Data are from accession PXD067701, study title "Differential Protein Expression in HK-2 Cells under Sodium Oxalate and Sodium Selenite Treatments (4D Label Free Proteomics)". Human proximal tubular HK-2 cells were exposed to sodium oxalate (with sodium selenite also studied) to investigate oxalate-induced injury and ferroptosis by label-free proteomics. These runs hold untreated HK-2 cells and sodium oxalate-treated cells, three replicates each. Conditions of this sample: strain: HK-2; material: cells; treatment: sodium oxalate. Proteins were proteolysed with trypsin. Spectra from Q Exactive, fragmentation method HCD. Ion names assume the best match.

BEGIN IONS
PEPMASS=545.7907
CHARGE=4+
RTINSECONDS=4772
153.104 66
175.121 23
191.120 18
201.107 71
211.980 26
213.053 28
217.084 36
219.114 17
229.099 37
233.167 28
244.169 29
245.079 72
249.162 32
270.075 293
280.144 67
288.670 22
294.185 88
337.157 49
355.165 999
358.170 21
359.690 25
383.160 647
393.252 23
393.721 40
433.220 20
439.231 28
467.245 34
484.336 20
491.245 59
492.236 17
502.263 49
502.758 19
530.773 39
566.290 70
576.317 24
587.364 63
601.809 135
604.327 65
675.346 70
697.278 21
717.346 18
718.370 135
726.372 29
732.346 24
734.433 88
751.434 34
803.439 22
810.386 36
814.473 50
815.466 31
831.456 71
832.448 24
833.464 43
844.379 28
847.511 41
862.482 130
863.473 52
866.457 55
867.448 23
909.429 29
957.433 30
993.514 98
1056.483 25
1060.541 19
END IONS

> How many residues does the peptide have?
21 residues.

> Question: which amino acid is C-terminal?
Lysine, written K.

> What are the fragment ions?
y_2 +FK: 294.185
y_3 +V: 393.252
y_7: 751.434
y_8 +D: 866.457
y_9 2+ +H: 502.263
y_10 +G: 1060.541
y_10 2+: 530.773
y_11 2+ +A: 566.290
y_12 2+ +A: 601.809
y_13 2+ +F: 675.346
b_3 +AAH: 280.144
b_5 +PN: 491.245
b_6 +L: 604.327
b_7 +N: 718.370
b_7 2+: 359.690
b_8 +L: 831.456

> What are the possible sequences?
AAHPNLNLFAAGHDGGMIVFK
Match confidence: 0.99